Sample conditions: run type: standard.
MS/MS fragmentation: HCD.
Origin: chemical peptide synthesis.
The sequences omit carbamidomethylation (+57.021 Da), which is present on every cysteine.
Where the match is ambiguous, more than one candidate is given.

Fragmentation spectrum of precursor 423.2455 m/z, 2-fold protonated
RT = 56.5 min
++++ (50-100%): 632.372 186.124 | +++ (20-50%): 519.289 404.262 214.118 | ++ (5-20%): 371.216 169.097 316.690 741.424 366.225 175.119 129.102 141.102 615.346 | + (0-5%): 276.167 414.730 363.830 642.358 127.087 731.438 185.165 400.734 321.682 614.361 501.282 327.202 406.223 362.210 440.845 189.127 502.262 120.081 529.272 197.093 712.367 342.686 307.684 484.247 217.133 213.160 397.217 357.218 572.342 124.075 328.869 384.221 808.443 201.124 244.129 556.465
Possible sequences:
#1 NVLDKTR [almost certain, 99%]
Modifications: none
Monoisotopic mass: 844.4767 Da
Error: -0.3 ppm
Cleavages seen: 6 of 6
Observed mass: 844.476 Da
Order not shown by the fragments: none
Fragment matches: y1+ (175.12), y2+ (276.17), y3+ (404.26), y4+ (519.29), y5+ (632.37), y5++ (316.69), y6+ (731.44), y6++ (366.23), b2+ (214.12), b3+ (327.20), y4-H2O+ (501.28), y4-NH3+ (502.26), y5-H2O+ (614.36), y5-NH3+ (615.35), y5-H2O++ (307.68), y6-H2O++ (357.22), b2-NH3+ (197.09), a2+ (186.12), precursor-NH3++ (414.73), internal VL-CO (185.17), internal VL (213.16), internal DK (244.13)